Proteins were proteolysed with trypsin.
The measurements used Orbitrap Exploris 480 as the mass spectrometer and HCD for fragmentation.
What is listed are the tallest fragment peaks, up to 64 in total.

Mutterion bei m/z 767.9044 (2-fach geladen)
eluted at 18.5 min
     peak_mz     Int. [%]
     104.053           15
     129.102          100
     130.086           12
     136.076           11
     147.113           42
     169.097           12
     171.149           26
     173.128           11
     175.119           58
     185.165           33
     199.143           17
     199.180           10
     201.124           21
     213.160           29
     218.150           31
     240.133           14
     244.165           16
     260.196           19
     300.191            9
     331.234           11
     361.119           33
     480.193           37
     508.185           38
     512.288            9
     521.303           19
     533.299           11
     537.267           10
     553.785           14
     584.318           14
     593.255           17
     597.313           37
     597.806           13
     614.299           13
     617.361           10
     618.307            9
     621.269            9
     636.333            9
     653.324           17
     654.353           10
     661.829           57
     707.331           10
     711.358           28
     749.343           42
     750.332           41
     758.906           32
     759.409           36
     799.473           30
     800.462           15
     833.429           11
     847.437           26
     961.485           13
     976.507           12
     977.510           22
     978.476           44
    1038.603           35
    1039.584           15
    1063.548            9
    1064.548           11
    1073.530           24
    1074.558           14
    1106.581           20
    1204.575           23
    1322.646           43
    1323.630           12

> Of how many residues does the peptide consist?
Peptide length = 14 residues.

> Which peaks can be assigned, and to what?
104.05 is imm(M), 129.10 is y1-H2O+, 130.09 is y1-NH3+, 147.11 is y1+, 185.17 is a2+, 201.12 is y2-NH3+, 213.16 is b2+, 218.15 is y2+, 300.19 is b3+, 331.23 is y3+, 537.27 is b10++, 553.79 is y10++, 618.31 is y11++, 653.32 is y12-NH3++, 661.83 is y12++, 711.36 is y13++, 758.91 is parent-H2O++, 759.41 is parent-H2O++ isotope, 847.44 is y8+, 978.48 is y9+, 1073.53 is b10+, 1106.58 is y10+, 1204.58 is b11+, 1322.65 is y12+

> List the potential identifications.
IVSEKMNEAAMIAK [near certain]

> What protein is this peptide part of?
Tetrahydromethanopterin S-methyltransferase subunit A (mtrA, Q6LWZ0, Methanococcus maripaludis), residues 199 to 212.

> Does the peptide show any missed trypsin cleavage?
The missed-cleavage count is 1, with no cut after K5.